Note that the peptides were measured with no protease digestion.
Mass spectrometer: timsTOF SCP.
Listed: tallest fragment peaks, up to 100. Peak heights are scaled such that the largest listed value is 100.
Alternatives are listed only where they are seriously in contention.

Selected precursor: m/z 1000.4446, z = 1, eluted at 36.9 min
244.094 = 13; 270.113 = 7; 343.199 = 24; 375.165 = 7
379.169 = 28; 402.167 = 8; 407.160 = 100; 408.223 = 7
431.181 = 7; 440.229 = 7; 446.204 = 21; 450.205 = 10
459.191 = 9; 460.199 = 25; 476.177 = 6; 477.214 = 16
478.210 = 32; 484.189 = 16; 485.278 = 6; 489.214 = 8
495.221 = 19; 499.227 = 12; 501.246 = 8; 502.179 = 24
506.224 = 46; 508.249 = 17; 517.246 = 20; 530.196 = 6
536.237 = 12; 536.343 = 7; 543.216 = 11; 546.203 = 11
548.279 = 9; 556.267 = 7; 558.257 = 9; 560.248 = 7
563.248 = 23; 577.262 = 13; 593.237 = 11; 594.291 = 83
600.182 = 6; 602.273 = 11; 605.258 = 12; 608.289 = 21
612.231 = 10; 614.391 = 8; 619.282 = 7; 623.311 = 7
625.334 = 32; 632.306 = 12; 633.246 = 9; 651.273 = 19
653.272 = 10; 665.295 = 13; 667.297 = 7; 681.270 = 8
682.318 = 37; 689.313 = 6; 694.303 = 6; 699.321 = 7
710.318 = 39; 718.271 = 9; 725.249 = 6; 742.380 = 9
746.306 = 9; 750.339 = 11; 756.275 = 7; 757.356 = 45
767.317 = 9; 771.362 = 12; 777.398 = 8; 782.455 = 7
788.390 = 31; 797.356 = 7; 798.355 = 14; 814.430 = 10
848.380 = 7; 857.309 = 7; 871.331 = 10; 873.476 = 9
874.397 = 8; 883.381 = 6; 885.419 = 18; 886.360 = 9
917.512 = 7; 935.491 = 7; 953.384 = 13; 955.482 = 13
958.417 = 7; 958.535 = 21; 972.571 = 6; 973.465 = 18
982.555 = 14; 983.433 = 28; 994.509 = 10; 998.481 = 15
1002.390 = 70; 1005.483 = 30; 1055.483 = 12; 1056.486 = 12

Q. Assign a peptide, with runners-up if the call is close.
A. NEYVGFSNA, 99%

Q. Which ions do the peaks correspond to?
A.
- 495.221: y5
- 594.291: y6
- 757.356: y7
- 244.094: b2
- 407.160: b3
- 506.224: b4
- 563.248: b5
- 710.318: b6
- 797.356: b7
- 477.214: y5-H2O
- 577.262: y6-NH3
- 682.318: a6

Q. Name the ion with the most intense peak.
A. Assignment for m/z 407.160: b3, i.e. the first 3 residues (NEY), charge 1+.

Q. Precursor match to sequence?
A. With a calculated m/z of 1000.4371, the error comes to +7.5 ppm.